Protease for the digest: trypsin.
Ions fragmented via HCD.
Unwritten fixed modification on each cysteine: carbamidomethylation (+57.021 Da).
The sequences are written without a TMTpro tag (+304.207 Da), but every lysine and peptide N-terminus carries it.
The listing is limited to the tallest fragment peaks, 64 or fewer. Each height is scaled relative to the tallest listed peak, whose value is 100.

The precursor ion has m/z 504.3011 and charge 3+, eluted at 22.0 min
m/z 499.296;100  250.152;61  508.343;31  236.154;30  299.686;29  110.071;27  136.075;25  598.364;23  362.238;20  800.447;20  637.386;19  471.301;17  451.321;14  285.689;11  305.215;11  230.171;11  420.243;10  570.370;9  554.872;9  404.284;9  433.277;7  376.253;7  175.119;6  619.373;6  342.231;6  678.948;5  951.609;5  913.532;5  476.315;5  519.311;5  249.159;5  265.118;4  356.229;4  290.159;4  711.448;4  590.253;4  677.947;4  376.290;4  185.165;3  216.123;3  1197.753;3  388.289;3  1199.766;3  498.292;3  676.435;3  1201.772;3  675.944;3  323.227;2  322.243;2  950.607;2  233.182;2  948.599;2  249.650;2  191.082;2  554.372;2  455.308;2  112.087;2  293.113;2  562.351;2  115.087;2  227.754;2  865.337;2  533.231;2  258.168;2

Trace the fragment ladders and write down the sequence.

With m/z 504.3011 and charge 3+, the precursor has a neutral mass of 1509.881 Da.

y series (read from the C-terminus; start 19.018, water plus a proton):
y1 451.321: +432.303 = K(+304.21)
y2 508.343: +57.022 = G
y3 637.386: +129.043 = E
y4 800.447: +163.061 = Y
y5 913.532: +113.085 = L/I
From the last y ion up to MH+: 597.36 = possibly H + R, after taking off the terminal +304.21

b ions in order from the N-terminus, measured from a proton (1.007):
b1 362.238: +361.231 = G with the terminal +304.21
b2 499.296: +137.058 = H
b3 598.364: +99.068 = V
b4 711.448: +113.084 = L/I

The sequence assigned to this spectrum is GHVIYEGK, and its computed mass is 1509.880 Da. Caveat: nothing in these steps tells L from I.

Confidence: very high, 99%
Interpreted peaks:
499.296 b2
250.152 b2(2+)
508.343 y2
299.686 b3(2+)
110.071 immonium H
136.075 immonium Y
598.364 b3
362.238 b1
800.447 y4
637.386 y3
471.301 a2
451.321 y1
305.215 whole tag
570.370 a3
619.373 y3-H2O
913.532 y5
265.118 internal YE-CO
356.229 b4(2+)
711.448 b4
293.113 internal YE